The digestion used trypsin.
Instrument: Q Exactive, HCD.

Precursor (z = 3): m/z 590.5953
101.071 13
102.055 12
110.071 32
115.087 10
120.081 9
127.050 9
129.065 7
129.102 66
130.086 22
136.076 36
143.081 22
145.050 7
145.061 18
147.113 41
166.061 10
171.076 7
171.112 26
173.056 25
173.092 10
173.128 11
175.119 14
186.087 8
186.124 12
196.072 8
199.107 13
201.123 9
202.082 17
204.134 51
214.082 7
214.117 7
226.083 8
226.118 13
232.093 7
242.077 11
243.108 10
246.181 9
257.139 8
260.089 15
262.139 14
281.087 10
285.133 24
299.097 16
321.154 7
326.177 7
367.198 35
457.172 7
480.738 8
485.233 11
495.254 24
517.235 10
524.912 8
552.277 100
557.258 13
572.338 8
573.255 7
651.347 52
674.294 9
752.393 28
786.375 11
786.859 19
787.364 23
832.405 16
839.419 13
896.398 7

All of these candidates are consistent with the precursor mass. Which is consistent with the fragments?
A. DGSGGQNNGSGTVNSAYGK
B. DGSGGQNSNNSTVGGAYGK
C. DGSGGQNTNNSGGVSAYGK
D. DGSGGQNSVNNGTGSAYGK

Candidate B: DGSGGQNSNNSTVGGAYGK.

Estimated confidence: firm, 99%
Fragment matches:
  101.071 imm(Q)
  129.065 GA internal
  129.102 y1-H2O
  130.086 y1-NH3
  136.076 imm(Y)
  145.061 a2
  147.113 y1
  173.056 b2
  173.128 TV-CO internal
  186.087 GQ internal
  186.124 y2-H2O
  201.123 TV internal
  202.082 NS internal
  204.134 y2
  214.117 VGG internal
  232.093 a3
  242.077 b3-H2O
  243.108 QN internal
  260.089 b3
  299.097 b4-H2O
  326.177 y7^2
  367.198 y3
  495.254 y5
  552.277 y6
  651.347 y7
  752.393 y8
  839.419 y9